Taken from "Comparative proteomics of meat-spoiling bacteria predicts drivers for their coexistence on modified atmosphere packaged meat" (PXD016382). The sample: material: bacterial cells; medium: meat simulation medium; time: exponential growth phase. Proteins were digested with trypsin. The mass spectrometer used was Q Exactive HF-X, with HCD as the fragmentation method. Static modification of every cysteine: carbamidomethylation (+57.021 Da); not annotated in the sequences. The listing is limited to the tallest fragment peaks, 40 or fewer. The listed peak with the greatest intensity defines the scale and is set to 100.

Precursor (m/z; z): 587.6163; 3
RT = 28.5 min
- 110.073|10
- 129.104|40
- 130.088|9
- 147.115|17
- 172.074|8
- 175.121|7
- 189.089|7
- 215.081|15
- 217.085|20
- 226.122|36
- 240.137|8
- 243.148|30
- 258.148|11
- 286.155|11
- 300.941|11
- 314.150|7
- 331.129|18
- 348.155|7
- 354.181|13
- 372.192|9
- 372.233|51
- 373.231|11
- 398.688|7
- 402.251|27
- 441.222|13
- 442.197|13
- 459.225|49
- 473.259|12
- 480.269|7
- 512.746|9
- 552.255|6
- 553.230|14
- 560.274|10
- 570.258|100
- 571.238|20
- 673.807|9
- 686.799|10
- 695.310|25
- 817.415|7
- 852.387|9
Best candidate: [Carbamyl]-GNVAHHHIDYSDPQK 80%
Neutral mass: 1759.827 Da
What each peak is:
m/z 372.233: y3
m/z 129.104: y1-H2O
m/z 695.310: b12++
m/z 147.115: y1
m/z 215.081: b2
m/z 286.155: a3
m/z 258.148: y2-NH3
m/z 110.073: imm H
m/z 686.799: b12-NH3++
m/z 130.088: y1-NH3
m/z 852.387: y7
m/z 512.746: b9++
m/z 398.688: b7++
m/z 314.150: b3